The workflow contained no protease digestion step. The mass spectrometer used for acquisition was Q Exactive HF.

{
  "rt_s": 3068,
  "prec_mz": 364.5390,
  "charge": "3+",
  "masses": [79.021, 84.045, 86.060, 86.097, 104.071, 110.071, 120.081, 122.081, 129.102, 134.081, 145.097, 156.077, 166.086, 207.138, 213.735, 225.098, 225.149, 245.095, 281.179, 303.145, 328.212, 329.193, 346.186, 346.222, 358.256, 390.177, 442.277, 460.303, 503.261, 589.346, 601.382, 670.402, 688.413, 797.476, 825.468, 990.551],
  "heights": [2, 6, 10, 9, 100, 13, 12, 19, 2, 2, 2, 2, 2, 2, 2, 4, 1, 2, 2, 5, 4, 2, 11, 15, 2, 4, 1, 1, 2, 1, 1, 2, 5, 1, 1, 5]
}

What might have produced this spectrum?
TARLFLSHF (0.99)

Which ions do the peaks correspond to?
86.097	Imm-L/I
110.071	Imm-H
120.081	Imm-F
145.097	a2
166.086	y1
303.145	y2
329.193	b3
390.177	y3
442.277	b4
503.261	y4
589.346	b5
990.551	y8